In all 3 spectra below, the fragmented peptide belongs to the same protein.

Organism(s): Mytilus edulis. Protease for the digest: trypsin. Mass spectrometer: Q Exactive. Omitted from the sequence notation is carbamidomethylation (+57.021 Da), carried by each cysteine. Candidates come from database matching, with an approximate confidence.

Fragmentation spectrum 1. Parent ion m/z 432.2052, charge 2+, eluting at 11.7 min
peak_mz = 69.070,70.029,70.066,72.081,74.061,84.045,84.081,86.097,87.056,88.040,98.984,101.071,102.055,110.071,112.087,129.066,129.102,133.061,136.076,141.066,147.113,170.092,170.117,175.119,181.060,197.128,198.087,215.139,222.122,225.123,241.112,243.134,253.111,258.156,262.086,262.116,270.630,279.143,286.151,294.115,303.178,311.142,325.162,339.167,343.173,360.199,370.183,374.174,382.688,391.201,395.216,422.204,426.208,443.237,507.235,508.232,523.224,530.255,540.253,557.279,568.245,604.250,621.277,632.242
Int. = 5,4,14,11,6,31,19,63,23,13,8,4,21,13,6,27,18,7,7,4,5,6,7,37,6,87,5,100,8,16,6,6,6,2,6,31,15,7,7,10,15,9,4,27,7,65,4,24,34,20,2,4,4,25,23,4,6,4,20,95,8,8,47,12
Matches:
#1 EINM(+15.99)GQR	99%
Fragment annotation:
84.045: immonium E-18
86.097: immonium L/I
87.056: immonium N
101.071: immonium Q
102.055: a1
112.087: immonium R-17
175.119: y1
215.139: a2
225.123: b2-18
243.134: b2
279.143: y5-64(2+)
286.151: y2-17
303.178: y2
311.142: y5(2+)
339.167: b3-18
343.173: y3-17
360.199: y3
443.237: y4-64
507.235: y4
557.279: y5-64
604.250: y5-17
621.277: y5

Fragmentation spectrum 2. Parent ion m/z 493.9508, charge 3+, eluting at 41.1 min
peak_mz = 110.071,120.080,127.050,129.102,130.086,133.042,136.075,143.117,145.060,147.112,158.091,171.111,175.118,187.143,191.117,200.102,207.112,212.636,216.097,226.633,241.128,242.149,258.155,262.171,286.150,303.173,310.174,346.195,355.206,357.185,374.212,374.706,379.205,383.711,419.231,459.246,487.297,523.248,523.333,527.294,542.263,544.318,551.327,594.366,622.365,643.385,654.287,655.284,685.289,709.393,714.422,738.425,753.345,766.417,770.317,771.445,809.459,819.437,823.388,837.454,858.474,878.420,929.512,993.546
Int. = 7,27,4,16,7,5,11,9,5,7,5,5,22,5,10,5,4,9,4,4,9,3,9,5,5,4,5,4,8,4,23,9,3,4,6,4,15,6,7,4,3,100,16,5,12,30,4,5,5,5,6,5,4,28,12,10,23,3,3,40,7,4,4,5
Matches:
#1 TRPPVASGAVGLAQR	99%
Fragment annotation:
127.050: internal SG-18
143.117: internal VA-28
145.060: internal SG
158.091: y1-17
171.111: internal VA
175.118: y1
200.102: internal AQ
216.097: internal ASG
226.633: b4(2+)
241.128: b2-17
242.149: internal GLA
258.155: b2
286.150: y2-17
303.173: y2
346.195: b7-18(2+)
355.206: b3
357.185: y3-17
374.212: y3
374.706: b8-18(2+)
383.711: b8(2+)
419.231: b9(2+)
487.297: y4
523.333: a5
527.294: y5-17
544.318: y5
551.327: b5
594.366: a6
622.365: b6
643.385: y6
709.393: b7
714.422: y7
738.425: a8
766.417: b8
771.445: y8
809.459: a9
819.437: b9-18
837.454: b9
858.474: y9
929.512: y10
993.546: b11

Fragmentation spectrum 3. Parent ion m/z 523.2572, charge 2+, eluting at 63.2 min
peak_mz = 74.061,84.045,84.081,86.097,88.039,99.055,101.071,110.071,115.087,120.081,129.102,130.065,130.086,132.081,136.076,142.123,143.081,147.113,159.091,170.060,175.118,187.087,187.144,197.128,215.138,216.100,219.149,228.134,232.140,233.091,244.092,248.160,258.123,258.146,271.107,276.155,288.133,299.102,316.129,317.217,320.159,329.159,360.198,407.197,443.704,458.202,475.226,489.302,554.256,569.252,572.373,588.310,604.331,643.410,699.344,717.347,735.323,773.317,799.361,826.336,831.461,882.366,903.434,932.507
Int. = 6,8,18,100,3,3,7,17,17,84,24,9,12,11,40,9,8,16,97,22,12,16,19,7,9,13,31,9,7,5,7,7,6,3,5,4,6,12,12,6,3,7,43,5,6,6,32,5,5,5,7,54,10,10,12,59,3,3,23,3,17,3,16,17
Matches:
#1 AAWEIDQGR	99%
Fragment annotation:
84.045: immonium E-18
86.097: immonium L/I
88.039: immonium D
101.071: immonium Q
115.087: a2
143.081: b2
159.091: immonium W
175.118: y1
232.140: y2
244.092: internal DQ
258.123: internal AW
288.133: internal WE-28
316.129: internal WE
329.159: b3
360.198: y3
443.704: y7-17(2+)
458.202: b4
475.226: y4
588.310: y5
699.344: y6-18
717.347: y6
903.434: y7

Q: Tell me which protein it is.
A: Medium-chain specific acyl-CoA dehydrogenase, mitochondrial (MEDL_58753, A0A8S3UN61).

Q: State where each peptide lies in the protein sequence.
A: EINMGQR (245-251), TRPPVASGAVGLAQR (288-302), AAWEIDQGR (348-356).

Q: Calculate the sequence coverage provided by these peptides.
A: That is 31 of 394 residues, so 8%.